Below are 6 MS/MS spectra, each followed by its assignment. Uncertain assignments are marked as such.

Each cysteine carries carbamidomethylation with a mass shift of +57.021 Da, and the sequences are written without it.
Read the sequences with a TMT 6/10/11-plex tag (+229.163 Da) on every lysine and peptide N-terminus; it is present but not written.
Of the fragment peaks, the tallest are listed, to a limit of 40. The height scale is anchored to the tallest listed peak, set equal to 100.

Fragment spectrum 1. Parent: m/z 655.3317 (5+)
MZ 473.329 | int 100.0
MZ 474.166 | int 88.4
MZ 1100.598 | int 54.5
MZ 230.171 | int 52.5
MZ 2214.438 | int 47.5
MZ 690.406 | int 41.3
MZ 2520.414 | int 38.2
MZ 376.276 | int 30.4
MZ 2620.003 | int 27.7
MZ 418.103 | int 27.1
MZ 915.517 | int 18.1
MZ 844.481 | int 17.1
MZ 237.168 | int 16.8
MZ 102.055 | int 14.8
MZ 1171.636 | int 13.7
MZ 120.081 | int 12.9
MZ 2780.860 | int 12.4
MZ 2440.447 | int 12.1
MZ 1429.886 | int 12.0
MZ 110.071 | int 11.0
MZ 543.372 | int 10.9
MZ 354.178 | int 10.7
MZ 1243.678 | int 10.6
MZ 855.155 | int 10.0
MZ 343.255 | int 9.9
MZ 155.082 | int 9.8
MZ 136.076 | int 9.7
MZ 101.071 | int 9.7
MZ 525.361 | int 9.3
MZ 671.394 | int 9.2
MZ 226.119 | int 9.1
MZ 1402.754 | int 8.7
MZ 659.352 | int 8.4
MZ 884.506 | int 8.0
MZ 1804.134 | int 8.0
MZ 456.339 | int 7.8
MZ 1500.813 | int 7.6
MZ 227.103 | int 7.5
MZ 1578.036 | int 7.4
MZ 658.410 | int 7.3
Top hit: LLSM(+15.99)PGAQGAAAAGSEPPPATTS(+79.97)PEGQPK
Posterior probability: 0.50
Other candidates: LLSM(+15.99)PGAQGAAAAGSEPPPAT(+79.97)TSPEGQPK - 0.15; LLSM(+15.99)PGAQGAAAAGS(+79.97)EPPPATTSPEGQPK - 0.15; LLSM(+15.99)PGAQGAAAAGSEPPPATT(+79.97)SPEGQPK - 0.10
Ion assignments (best match):
MZ 473.329 | int 100.0 | id y2
MZ 474.166 | int 88.4 | id none
MZ 1100.598 | int 54.5 | id b9
MZ 230.171 | int 52.5 | id tag ion
MZ 2214.438 | int 47.5 | id none
MZ 690.406 | int 41.3 | id b4
MZ 2520.414 | int 38.2 | id none
MZ 376.276 | int 30.4 | id y1
MZ 2620.003 | int 27.7 | id none
MZ 418.103 | int 27.1 | id none
MZ 915.517 | int 18.1 | id b7
MZ 844.481 | int 17.1 | id b6
MZ 237.168 | int 16.8 | id y2^2
MZ 102.055 | int 14.8 | id imm. E
MZ 1171.636 | int 13.7 | id b10
MZ 120.081 | int 12.9 | id none
MZ 2780.860 | int 12.4 | id none
MZ 2440.447 | int 12.1 | id none
MZ 1429.886 | int 12.0 | id none
MZ 110.071 | int 11.0 | id none
MZ 543.372 | int 10.9 | id b3
MZ 354.178 | int 10.7 | id int(PGAQ)
MZ 1243.678 | int 10.6 | id none
MZ 855.155 | int 10.0 | id none
MZ 343.255 | int 9.9 | id b1
MZ 155.082 | int 9.8 | id int(PG)
MZ 136.076 | int 9.7 | id none
MZ 101.071 | int 9.7 | id imm. Q
MZ 525.361 | int 9.3 | id b3-18
MZ 671.394 | int 9.2 | id none
MZ 226.119 | int 9.1 | id int(QP)
MZ 1402.754 | int 8.7 | id none
MZ 659.352 | int 8.4 | id none
MZ 884.506 | int 8.0 | id y6
MZ 1804.134 | int 8.0 | id none
MZ 456.339 | int 7.8 | id b2
MZ 1500.813 | int 7.6 | id none
MZ 227.103 | int 7.5 | id int(EP)
MZ 1578.036 | int 7.4 | id none
MZ 658.410 | int 7.3 | id y4

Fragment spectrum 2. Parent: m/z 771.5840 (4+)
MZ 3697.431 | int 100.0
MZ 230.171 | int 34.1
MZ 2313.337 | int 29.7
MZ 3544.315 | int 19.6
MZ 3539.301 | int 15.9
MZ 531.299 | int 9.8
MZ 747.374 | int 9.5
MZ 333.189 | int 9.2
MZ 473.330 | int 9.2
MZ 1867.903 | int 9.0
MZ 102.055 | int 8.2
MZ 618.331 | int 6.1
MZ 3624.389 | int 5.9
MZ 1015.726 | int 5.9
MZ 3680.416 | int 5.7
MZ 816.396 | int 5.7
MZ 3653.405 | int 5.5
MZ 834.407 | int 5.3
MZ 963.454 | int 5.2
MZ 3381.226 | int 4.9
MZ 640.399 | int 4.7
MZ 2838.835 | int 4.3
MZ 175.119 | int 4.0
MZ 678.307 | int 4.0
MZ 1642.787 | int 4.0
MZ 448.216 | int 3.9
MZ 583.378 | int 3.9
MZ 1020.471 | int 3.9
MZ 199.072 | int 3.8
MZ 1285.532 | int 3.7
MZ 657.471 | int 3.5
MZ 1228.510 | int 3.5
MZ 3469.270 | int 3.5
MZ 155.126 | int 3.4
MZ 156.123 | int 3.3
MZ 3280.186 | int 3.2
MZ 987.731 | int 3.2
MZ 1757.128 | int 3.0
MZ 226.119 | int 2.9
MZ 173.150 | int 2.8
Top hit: VSDSESEGPQKGPAS(+79.97)DS(+79.97)ETEDASR
Posterior probability: 0.85
Calculated mass: 3082.3059 Da | Mass error: +0.3 ppm | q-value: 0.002
Ion assignments:
MZ 3697.431 | int 100.0 | id none
MZ 230.171 | int 34.1 | id tag ion
MZ 2313.337 | int 29.7 | id none
MZ 3544.315 | int 19.6 | id none
MZ 3539.301 | int 15.9 | id none
MZ 531.299 | int 9.8 | id b3
MZ 747.374 | int 9.5 | id b5
MZ 333.189 | int 9.2 | id y3
MZ 473.330 | int 9.2 | id none
MZ 1867.903 | int 9.0 | id none
MZ 102.055 | int 8.2 | id imm. E
MZ 618.331 | int 6.1 | id b4
MZ 3624.389 | int 5.9 | id none
MZ 1015.726 | int 5.9 | id none
MZ 3680.416 | int 5.7 | id none
MZ 816.396 | int 5.7 | id b6-18
MZ 3653.405 | int 5.5 | id none
MZ 834.407 | int 5.3 | id b6
MZ 963.454 | int 5.2 | id b7
MZ 3381.226 | int 4.9 | id none
MZ 640.399 | int 4.7 | id none
MZ 2838.835 | int 4.3 | id none
MZ 175.119 | int 4.0 | id y1
MZ 678.307 | int 4.0 | id y6
MZ 1642.787 | int 4.0 | id none
MZ 448.216 | int 3.9 | id y4
MZ 583.378 | int 3.9 | id none
MZ 1020.471 | int 3.9 | id b8
MZ 199.072 | int 3.8 | id none
MZ 1285.532 | int 3.7 | id y22-98^2
MZ 657.471 | int 3.5 | id none
MZ 1228.510 | int 3.5 | id none
MZ 3469.270 | int 3.5 | id none
MZ 155.126 | int 3.4 | id none
MZ 156.123 | int 3.3 | id none
MZ 3280.186 | int 3.2 | id none
MZ 987.731 | int 3.2 | id none
MZ 1757.128 | int 3.0 | id none
MZ 226.119 | int 2.9 | id none
MZ 173.150 | int 2.8 | id none

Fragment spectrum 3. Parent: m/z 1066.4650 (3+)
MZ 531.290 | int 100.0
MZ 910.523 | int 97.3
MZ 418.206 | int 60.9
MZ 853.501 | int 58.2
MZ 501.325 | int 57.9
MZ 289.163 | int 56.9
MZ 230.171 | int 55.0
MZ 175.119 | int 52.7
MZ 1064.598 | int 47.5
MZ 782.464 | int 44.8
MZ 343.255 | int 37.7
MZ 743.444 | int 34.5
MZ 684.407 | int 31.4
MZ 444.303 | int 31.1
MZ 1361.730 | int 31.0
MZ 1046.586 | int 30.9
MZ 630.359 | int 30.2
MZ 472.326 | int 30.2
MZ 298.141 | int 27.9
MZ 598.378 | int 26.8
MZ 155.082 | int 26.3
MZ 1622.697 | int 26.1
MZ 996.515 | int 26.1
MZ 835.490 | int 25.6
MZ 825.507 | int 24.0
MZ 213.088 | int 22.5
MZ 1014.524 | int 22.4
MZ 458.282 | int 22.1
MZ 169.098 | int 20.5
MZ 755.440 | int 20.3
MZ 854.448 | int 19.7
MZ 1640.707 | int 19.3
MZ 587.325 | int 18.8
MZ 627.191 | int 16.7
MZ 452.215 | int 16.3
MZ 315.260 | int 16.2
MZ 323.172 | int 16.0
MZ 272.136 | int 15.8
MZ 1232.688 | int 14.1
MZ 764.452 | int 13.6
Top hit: LTGPPSAGPGPAEPDS(+79.97)DDDS(+79.97)SDLVIENR
Posterior probability: 0.55
Other candidates: LTGPPSAGPGPAEPDS(+79.97)DDDSS(+79.97)DLVIENR - 0.40
Ion assignments (best match):
MZ 531.290 | int 100.0 | id y4
MZ 910.523 | int 97.3 | id b8
MZ 418.206 | int 60.9 | id y3
MZ 853.501 | int 58.2 | id b7
MZ 501.325 | int 57.9 | id b3
MZ 289.163 | int 56.9 | id y2
MZ 230.171 | int 55.0 | id tag ion
MZ 175.119 | int 52.7 | id y1
MZ 1064.598 | int 47.5 | id b10
MZ 782.464 | int 44.8 | id b6
MZ 343.255 | int 37.7 | id b1
MZ 743.444 | int 34.5 | id y6
MZ 684.407 | int 31.4 | id none
MZ 444.303 | int 31.1 | id b2
MZ 1361.730 | int 31.0 | id b13
MZ 1046.586 | int 30.9 | id b10-18
MZ 630.359 | int 30.2 | id y5
MZ 472.326 | int 30.2 | id none
MZ 298.141 | int 27.9 | id int(PAE)
MZ 598.378 | int 26.8 | id b4
MZ 155.082 | int 26.3 | id int(GP)
MZ 1622.697 | int 26.1 | id none
MZ 996.515 | int 26.1 | id none
MZ 835.490 | int 25.6 | id b7-18
MZ 825.507 | int 24.0 | id a7
MZ 213.088 | int 22.5 | id int(PD)
MZ 1014.524 | int 22.4 | id y9-98
MZ 458.282 | int 22.1 | id none
MZ 169.098 | int 20.5 | id int(PA)
MZ 755.440 | int 20.3 | id none
MZ 854.448 | int 19.7 | id none
MZ 1640.707 | int 19.3 | id none
MZ 587.325 | int 18.8 | id none
MZ 627.191 | int 16.7 | id none
MZ 452.215 | int 16.3 | id int(PGPAE)
MZ 315.260 | int 16.2 | id a1
MZ 323.172 | int 16.0 | id int(PGPA)
MZ 272.136 | int 15.8 | id y2-17
MZ 1232.688 | int 14.1 | id b12
MZ 764.452 | int 13.6 | id b6-18

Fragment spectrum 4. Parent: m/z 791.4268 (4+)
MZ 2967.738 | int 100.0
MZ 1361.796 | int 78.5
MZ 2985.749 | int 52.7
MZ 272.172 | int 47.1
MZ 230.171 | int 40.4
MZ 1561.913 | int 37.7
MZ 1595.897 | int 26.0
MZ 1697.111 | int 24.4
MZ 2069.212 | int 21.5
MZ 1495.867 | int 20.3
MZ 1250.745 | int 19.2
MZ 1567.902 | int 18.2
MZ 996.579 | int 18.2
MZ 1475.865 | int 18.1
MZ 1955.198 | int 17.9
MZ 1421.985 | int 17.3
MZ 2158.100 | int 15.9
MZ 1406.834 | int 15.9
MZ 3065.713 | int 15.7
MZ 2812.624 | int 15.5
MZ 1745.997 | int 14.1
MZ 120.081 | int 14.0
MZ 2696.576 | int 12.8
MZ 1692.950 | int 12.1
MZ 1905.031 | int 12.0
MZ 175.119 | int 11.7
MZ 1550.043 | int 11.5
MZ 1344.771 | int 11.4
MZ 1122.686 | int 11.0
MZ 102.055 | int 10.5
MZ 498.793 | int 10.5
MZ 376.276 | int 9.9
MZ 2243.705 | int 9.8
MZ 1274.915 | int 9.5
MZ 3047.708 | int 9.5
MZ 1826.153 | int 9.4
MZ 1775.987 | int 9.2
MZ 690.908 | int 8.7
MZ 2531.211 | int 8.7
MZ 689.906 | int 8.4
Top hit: TASRPAPLVQQLS(+79.97)PSLLPNSKS(+79.97)PR
Posterior probability: 0.85
Other candidates: TASRPAPLVQQLS(+79.97)PSLLPNS(+79.97)KSPR - 0.05
Calculated mass: 3161.6769 Da | Mass error: +0.4 ppm
Ion assignments (best match):
MZ 2967.738 | int 100.0 | id none
MZ 1361.796 | int 78.5 | id none
MZ 2985.749 | int 52.7 | id none
MZ 272.172 | int 47.1 | id y2
MZ 230.171 | int 40.4 | id tag ion
MZ 1561.913 | int 37.7 | id none
MZ 1595.897 | int 26.0 | id none
MZ 1697.111 | int 24.4 | id none
MZ 2069.212 | int 21.5 | id none
MZ 1495.867 | int 20.3 | id none
MZ 1250.745 | int 19.2 | id b10
MZ 1567.902 | int 18.2 | id none
MZ 996.579 | int 18.2 | id y7-98
MZ 1475.865 | int 18.1 | id none
MZ 1955.198 | int 17.9 | id none
MZ 1421.985 | int 17.3 | id none
MZ 2158.100 | int 15.9 | id none
MZ 1406.834 | int 15.9 | id y11-98
MZ 3065.713 | int 15.7 | id none
MZ 2812.624 | int 15.5 | id none
MZ 1745.997 | int 14.1 | id none
MZ 120.081 | int 14.0 | id none
MZ 2696.576 | int 12.8 | id none
MZ 1692.950 | int 12.1 | id none
MZ 1905.031 | int 12.0 | id none
MZ 175.119 | int 11.7 | id y1
MZ 1550.043 | int 11.5 | id none
MZ 1344.771 | int 11.4 | id none
MZ 1122.686 | int 11.0 | id b9
MZ 102.055 | int 10.5 | id none
MZ 498.793 | int 10.5 | id y7-98^2
MZ 376.276 | int 9.9 | id none
MZ 2243.705 | int 9.8 | id none
MZ 1274.915 | int 9.5 | id none
MZ 3047.708 | int 9.5 | id none
MZ 1826.153 | int 9.4 | id none
MZ 1775.987 | int 9.2 | id none
MZ 690.908 | int 8.7 | id none
MZ 2531.211 | int 8.7 | id none
MZ 689.906 | int 8.4 | id b11^2

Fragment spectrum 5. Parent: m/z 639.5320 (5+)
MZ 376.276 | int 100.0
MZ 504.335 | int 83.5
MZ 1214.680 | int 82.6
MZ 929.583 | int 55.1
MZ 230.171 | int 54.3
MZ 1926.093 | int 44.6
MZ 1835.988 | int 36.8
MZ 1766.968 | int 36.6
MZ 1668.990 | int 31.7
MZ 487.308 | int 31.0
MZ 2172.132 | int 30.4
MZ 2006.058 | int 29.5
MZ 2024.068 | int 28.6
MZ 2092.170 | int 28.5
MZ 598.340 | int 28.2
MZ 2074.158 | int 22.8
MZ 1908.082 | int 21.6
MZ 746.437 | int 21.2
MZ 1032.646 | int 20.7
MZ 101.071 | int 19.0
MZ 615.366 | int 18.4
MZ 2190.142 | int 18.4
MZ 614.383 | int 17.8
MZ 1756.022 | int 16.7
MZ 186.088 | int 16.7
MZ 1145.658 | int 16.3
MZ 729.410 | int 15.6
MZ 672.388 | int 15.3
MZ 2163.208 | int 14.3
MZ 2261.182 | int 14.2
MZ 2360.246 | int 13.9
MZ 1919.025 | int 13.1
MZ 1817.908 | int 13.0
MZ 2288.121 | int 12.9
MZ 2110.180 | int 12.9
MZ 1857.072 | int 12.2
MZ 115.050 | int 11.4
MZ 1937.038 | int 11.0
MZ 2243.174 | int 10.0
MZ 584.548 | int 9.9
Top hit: VKQDSES(+79.97)PKSTS(+79.97)PSAAGGQQK
Posterior probability: 0.55
Other candidates: VKQDSES(+79.97)PKS(+79.97)TSPSAAGGQQK - 0.15; VKQDSES(+79.97)PKST(+79.97)SPSAAGGQQK - 0.10; VKQDSES(+79.97)PKSTSPS(+79.97)AAGGQQK - 0.10
Ion assignments (best match):
MZ 376.276 | int 100.0 | id y1
MZ 504.335 | int 83.5 | id y2
MZ 1214.680 | int 82.6 | id b7-98
MZ 929.583 | int 55.1 | id b4
MZ 230.171 | int 54.3 | id tag ion
MZ 1926.093 | int 44.6 | id none
MZ 1835.988 | int 36.8 | id b10-18
MZ 1766.968 | int 36.6 | id b9
MZ 1668.990 | int 31.7 | id b9-98
MZ 487.308 | int 31.0 | id y2-17
MZ 2172.132 | int 30.4 | id none
MZ 2006.058 | int 29.5 | id none
MZ 2024.068 | int 28.6 | id b12-98
MZ 2092.170 | int 28.5 | id none
MZ 598.340 | int 28.2 | id none
MZ 2074.158 | int 22.8 | id none
MZ 1908.082 | int 21.6 | id none
MZ 746.437 | int 21.2 | id y5
MZ 1032.646 | int 20.7 | id none
MZ 101.071 | int 19.0 | id imm. Q
MZ 615.366 | int 18.4 | id y3-17
MZ 2190.142 | int 18.4 | id none
MZ 614.383 | int 17.8 | id y3-18
MZ 1756.022 | int 16.7 | id b10-98
MZ 186.088 | int 16.7 | id int(GQ)
MZ 1145.658 | int 16.3 | id b6
MZ 729.410 | int 15.6 | id y5-17
MZ 672.388 | int 15.3 | id y4-17
MZ 2163.208 | int 14.3 | id none
MZ 2261.182 | int 14.2 | id none
MZ 2360.246 | int 13.9 | id none
MZ 1919.025 | int 13.1 | id none
MZ 1817.908 | int 13.0 | id none
MZ 2288.121 | int 12.9 | id b14-18
MZ 2110.180 | int 12.9 | id none
MZ 1857.072 | int 12.2 | id b11-98
MZ 115.050 | int 11.4 | id int(GG)
MZ 1937.038 | int 11.0 | id b11-18
MZ 2243.174 | int 10.0 | id none
MZ 584.548 | int 9.9 | id none

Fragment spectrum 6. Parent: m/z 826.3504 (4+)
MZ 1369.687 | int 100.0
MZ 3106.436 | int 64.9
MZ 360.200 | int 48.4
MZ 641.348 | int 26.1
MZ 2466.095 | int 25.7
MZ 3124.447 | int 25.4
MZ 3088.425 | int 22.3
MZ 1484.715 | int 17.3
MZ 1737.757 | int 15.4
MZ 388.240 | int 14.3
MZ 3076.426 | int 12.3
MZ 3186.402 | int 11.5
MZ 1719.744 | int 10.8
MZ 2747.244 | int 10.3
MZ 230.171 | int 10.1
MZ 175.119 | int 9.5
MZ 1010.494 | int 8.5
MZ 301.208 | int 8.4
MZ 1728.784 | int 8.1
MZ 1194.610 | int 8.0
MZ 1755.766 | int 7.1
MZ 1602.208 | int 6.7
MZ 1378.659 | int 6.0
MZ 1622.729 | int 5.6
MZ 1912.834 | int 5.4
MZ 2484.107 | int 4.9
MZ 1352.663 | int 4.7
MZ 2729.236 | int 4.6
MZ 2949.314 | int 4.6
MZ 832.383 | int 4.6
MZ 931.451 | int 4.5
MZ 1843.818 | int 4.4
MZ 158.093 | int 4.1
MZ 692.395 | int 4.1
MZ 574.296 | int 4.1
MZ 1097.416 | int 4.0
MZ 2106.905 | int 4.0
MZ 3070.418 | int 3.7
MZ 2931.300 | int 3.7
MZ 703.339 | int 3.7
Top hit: ASPSS(+79.97)PGRQDS(+79.97)DEDDGPQRVEEVDQGR
Posterior probability: 0.75
Other candidates: ASPS(+79.97)SPGRQDS(+79.97)DEDDGPQRVEEVDQGR - 0.20
Ion assignments (best match):
MZ 1369.687 | int 100.0 | id y12
MZ 3106.436 | int 64.9 | id none
MZ 360.200 | int 48.4 | id y3
MZ 641.348 | int 26.1 | id b5-98
MZ 2466.095 | int 25.7 | id y22-98
MZ 3124.447 | int 25.4 | id none
MZ 3088.425 | int 22.3 | id none
MZ 1484.715 | int 17.3 | id y13
MZ 1737.757 | int 15.4 | id none
MZ 388.240 | int 14.3 | id b2
MZ 3076.426 | int 12.3 | id none
MZ 3186.402 | int 11.5 | id none
MZ 1719.744 | int 10.8 | id none
MZ 2747.244 | int 10.3 | id none
MZ 230.171 | int 10.1 | id tag ion
MZ 175.119 | int 9.5 | id y1
MZ 1010.494 | int 8.5 | id none
MZ 301.208 | int 8.4 | id b1
MZ 1728.784 | int 8.1 | id y15
MZ 1194.610 | int 8.0 | id b10-98
MZ 1755.766 | int 7.1 | id none
MZ 1602.208 | int 6.7 | id none
MZ 1378.659 | int 6.0 | id none
MZ 1622.729 | int 5.6 | id none
MZ 1912.834 | int 5.4 | id y17-98
MZ 2484.107 | int 4.9 | id none
MZ 1352.663 | int 4.7 | id y12-17
MZ 2729.236 | int 4.6 | id none
MZ 2949.314 | int 4.6 | id none
MZ 832.383 | int 4.6 | id y7
MZ 931.451 | int 4.5 | id y8
MZ 1843.818 | int 4.4 | id y16
MZ 158.093 | int 4.1 | id y1-17
MZ 692.395 | int 4.1 | id none
MZ 574.296 | int 4.1 | id y5
MZ 1097.416 | int 4.0 | id none
MZ 2106.905 | int 4.0 | id none
MZ 3070.418 | int 3.7 | id none
MZ 2931.300 | int 3.7 | id none
MZ 703.339 | int 3.7 | id y6

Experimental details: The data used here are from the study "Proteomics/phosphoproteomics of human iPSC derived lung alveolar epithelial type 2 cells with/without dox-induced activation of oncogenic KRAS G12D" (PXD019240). Organism: Homo sapiens. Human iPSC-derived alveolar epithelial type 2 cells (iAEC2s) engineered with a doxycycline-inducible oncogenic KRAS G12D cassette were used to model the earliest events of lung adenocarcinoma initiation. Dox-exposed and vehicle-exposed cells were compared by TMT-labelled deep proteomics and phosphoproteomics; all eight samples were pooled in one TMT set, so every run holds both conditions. Digestion of the proteins employed trypsin. For these measurements the instrument was Q Exactive HF-X. Fragments with a clear isotope pattern were recalculated as singly charged ions.